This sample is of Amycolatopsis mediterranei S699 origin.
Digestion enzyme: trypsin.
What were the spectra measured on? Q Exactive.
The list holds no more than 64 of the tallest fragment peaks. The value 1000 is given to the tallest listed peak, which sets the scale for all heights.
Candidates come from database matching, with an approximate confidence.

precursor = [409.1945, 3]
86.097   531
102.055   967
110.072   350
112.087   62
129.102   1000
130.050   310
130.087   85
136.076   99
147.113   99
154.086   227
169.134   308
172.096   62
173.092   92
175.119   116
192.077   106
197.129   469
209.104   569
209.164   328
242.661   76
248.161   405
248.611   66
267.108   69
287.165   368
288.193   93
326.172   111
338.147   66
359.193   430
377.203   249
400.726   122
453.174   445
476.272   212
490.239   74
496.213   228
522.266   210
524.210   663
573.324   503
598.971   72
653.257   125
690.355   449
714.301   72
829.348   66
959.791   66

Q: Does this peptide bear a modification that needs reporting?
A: No modification to report.

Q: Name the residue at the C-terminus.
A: Lysine (K).

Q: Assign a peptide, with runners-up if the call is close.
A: AHEDAEPVETK
Probability correct: 99%
Other candidates: -

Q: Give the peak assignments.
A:
  129.10 y1-H2O
  102.06 imm E
  524.21 b5
  209.10 b2
  573.32 y5
  197.13 PV internal
  453.17 b4
  359.19 y3-H2O
  248.16 y2
  287.17 y5++
  110.07 imm H
  169.13 PV-CO internal
  377.20 y3
  496.21 a5
  476.27 y4
  653.26 b6
  326.17 EPV internal
  147.11 y1
  130.09 y1-NH3
  267.11 HE internal
  338.15 b3

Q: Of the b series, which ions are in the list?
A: b2, b3, b4, b5 and b6.

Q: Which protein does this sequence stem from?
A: Sec-independent protein translocase protein TatA (tatA, A0A9R0NZE8), residues 52 to 62.